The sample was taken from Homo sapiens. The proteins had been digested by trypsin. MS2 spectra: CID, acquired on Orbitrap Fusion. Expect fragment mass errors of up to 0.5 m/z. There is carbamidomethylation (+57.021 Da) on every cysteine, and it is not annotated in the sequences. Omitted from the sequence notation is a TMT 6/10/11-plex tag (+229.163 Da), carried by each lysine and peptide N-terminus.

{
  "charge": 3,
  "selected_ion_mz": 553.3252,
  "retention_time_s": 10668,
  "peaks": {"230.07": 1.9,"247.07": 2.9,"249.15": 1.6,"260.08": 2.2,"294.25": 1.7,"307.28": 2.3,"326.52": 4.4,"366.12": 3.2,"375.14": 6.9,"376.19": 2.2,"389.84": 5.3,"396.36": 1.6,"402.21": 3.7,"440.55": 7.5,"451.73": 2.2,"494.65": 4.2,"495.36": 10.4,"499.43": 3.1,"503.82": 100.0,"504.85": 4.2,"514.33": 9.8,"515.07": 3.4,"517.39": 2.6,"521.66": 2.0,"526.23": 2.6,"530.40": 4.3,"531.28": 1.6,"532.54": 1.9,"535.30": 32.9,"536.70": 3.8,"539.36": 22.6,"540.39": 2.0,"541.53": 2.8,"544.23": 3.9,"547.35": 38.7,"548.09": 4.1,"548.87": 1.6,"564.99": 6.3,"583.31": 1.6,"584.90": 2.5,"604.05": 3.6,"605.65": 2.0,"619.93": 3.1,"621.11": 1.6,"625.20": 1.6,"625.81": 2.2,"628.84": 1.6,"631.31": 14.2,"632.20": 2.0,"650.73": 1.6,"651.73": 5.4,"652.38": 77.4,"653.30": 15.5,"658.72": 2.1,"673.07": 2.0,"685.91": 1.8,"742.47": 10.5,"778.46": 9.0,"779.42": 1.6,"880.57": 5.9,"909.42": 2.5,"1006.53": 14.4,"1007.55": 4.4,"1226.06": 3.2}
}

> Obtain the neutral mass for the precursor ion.
By the relation M = (m/z − 1.00728) × 3, M is 1656.954 Da.

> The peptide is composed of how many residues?
It contains 12 residues.

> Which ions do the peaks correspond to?
402.21 y3 +NIR | 530.40 y4 +Q | 631.31 y5 +T | 778.46 y6 +F | 389.84 y6++ | 909.42 y7 +M | 1006.53 y8 +P | 503.82 y8++ | 539.36 b3 +VPI | 652.38 b4 +I | 880.57 b6 +PM | 514.33 b7++ +F | 564.99 b8++ +T | 742.47 b11++ +QNI | 619.93 b9-H2O++ | 547.35 parent-H2O+++ | 531.28 y4 iso1 | 540.39 b3 iso1 | 632.20 y5 iso1 | 653.30 b4 iso1 | 779.42 y6 iso1 | 1007.55 y8 iso1

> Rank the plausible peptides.
VPIIPMFTQNIR, high, 99%

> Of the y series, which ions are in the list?
y3, y4, y5, y6, y7 and y8.

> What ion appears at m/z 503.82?
You are looking at y8++ at m/z 503.82, which corresponds to the last 8 residues (PMFTQNIR), charge 2+.

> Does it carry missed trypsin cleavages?
Count: 0.

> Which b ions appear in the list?
b3, b4, b6, b7, b8 and b11.